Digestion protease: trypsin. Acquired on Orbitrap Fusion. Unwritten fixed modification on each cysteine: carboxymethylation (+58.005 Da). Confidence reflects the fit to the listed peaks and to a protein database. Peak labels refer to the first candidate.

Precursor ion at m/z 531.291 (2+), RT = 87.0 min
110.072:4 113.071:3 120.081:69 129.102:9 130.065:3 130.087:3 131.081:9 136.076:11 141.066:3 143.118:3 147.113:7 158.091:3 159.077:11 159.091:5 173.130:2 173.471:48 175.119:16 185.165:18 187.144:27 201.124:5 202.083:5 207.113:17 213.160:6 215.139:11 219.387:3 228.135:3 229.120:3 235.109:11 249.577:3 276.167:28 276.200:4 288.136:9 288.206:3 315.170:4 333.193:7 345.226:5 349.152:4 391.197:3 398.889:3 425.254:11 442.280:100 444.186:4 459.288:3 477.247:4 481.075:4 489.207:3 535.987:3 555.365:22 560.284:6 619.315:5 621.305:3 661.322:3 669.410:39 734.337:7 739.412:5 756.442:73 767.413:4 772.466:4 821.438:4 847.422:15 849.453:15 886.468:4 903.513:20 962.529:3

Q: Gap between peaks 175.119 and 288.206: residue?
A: Gap: 113.087 | Match: leucine or isoleucine (L/I) | Residue mass: 113.084

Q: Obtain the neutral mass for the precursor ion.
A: M = (m/z − 1.00728) × 2 = 1060.567 Da.

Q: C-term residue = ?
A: Arginine, i.e. R.

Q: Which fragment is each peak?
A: y1 +R = 175.119, y2 +L = 288.206, y3 +G = 345.226, y4 +P = 442.280, y5 +L = 555.365, y6 +N = 669.410, y7 +S = 756.442, y8 +F = 903.513, b2 +AS = 159.077, y1-NH3 = 158.091, y4-NH3 = 425.254, y7-NH3 = 739.412, b2-H2O = 141.066, b3-H2O = 288.136, b5-H2O = 489.207, a2 = 131.081, int(SN) = 202.083, int(SF-CO) = 207.113, int(NL) = 228.135, int(SF) = 235.109, int(SNL) = 315.170, int(FSN) = 349.152, immonium F = 120.081

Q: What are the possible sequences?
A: ASFSNLPGLR
Posterior probability: 0.99

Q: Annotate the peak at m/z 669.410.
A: Assignment for m/z 669.410: y6, i.e. the last 6 residues (NLPGLR), charge 1+.

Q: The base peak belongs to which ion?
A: The identity of the m/z 442.280 peak is y4: the last 4 residues (PGLR), charge 1+.

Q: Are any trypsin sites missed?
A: No missed cleavages.

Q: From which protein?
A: G-protein-signaling modulator 2 (GPSM2, P81274), residues 564 to 573.